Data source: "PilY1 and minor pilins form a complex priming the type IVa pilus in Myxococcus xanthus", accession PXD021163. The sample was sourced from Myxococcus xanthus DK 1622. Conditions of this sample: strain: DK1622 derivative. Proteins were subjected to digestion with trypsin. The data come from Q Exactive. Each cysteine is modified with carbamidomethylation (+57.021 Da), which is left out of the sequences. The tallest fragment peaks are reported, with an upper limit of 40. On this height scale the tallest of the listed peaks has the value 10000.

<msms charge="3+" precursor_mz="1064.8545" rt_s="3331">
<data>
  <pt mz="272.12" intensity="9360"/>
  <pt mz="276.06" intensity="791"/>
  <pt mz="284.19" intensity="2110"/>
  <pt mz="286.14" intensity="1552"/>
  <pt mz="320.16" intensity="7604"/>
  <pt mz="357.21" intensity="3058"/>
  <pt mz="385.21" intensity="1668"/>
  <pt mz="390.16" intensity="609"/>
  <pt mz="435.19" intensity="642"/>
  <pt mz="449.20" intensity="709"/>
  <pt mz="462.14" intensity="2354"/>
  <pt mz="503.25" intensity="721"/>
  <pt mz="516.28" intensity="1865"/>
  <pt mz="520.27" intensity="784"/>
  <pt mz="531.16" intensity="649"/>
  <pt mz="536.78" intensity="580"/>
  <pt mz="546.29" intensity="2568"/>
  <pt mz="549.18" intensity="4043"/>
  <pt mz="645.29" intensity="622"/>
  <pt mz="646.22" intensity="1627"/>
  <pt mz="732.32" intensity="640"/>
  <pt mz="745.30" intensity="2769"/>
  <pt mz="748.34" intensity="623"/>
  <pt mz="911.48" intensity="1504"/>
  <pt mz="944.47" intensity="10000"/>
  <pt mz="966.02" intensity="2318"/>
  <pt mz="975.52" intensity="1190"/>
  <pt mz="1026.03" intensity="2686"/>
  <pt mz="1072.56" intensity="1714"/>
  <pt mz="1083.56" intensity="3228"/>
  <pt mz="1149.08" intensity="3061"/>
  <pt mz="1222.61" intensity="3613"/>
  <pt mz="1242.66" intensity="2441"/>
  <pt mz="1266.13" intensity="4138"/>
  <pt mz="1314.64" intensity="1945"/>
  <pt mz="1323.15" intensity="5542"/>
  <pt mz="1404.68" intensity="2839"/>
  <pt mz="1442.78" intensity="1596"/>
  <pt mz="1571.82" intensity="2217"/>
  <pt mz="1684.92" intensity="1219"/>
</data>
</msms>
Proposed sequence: VGDLYNSFMDTQHIESLGLKPVSDELER (prob. 0.99)
Modified residues: none | Molecular formula: C139H218N36O48S | Error: -0.9 ppm | Matched intensity: 71% | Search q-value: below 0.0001 | Source protein: Peptidase, M13 (Neprilysin) family (MXAN_3160, Q1D7L0) | Protein positions: 130-157
What each peak is: {"272.12": "b3", "286.14": "int(GDL)", "357.21": "a4", "385.21": "b4", "449.20": "int(GDLY)", "536.78": "y9++", "546.29": "y4", "645.29": "b6-NH3", "732.32": "b7-NH3", "748.34": "y6", "911.48": "y16++", "944.47": "y8", "975.52": "y17++", "1026.03": "y18++", "1072.56": "y9", "1083.56": "y19++", "1149.08": "y20++", "1222.61": "y21++", "1242.66": "y11", "1266.13": "y22++", "1314.64": "y23-NH3++", "1323.15": "y23++", "1404.68": "y24++", "1442.78": "y13", "1571.82": "y14", "1684.92": "y15"}